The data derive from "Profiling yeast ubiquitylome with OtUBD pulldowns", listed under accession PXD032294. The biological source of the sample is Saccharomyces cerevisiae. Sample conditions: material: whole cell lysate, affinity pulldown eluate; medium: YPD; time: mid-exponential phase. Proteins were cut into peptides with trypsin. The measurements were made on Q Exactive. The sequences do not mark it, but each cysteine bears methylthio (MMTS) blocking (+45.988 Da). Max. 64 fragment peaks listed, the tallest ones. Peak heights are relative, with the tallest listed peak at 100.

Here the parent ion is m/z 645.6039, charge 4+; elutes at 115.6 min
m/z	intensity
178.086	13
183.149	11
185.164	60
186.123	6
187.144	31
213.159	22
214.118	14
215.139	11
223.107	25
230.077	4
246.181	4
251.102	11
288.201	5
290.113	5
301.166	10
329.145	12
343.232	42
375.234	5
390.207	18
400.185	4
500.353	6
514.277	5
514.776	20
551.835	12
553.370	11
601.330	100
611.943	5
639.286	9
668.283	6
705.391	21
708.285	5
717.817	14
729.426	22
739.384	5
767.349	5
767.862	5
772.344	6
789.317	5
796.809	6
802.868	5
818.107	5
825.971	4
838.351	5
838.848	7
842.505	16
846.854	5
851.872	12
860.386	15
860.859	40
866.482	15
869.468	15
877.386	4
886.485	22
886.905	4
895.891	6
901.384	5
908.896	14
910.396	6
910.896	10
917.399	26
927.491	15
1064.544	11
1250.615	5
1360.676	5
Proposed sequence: KGSYVGIHSTGFKDFLLKPELSR, 0.90
Modifications: none
Theoretical neutral mass: 2578.3908 Da
Intensity explained: 24%
Source protein: ATP-dependent RNA helicase SUB2 (SUB2, Q07478)
Protein positions: 53-75
Taxon: Saccharomyces cerevisiae
Measured neutral mass: 2578.386 Da
Order taken from the database: K1-G2, S3-I7, H8-S9, T10-D14, F15-L16, P19-E20, L21-R23
Identified fragments:
ion	m/z
y3 +LSR	375.234
y5 +PE	601.330
y5 2+	301.166
y6 +K	729.426
y7 +L	842.505
y9 2+ +FL	551.835
y14 2+	825.971
b2 +KG	186.123
b7	705.391
b14 2+	739.384